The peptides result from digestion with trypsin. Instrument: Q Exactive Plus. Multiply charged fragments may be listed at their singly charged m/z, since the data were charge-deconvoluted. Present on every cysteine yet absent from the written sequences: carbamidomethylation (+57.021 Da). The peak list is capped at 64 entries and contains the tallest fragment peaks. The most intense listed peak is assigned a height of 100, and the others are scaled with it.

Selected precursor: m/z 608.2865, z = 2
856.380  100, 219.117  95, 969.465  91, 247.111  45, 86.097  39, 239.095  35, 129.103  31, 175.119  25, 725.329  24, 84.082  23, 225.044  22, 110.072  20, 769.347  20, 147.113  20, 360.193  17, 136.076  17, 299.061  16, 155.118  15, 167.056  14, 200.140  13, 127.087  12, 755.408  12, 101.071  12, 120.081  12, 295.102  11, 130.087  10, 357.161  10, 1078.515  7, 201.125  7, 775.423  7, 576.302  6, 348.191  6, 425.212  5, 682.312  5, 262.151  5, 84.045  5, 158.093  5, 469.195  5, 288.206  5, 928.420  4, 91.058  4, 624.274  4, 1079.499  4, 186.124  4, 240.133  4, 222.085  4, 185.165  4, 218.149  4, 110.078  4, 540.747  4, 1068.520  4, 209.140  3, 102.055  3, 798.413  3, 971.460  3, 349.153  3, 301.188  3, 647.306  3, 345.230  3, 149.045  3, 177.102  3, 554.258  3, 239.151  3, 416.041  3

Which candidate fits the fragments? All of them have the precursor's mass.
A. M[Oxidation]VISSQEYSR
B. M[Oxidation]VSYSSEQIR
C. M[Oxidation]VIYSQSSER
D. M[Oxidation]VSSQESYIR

Selected: A, M[Oxidation]VISSQEYSR.

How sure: 0.99
Peak identities: Imm-E-H2O 84.05, Imm-L/I 86.10, Imm-Q 101.07, Imm-E 102.06, Imm-Y 136.08, y1-NH3 158.09, y1 175.12, IS internal 201.13, a2 219.12, b2 247.11, y2 262.15, b3 360.19, y3 425.21, y4 554.26, y5 682.31, y6 769.35, y7 856.38, y8 969.47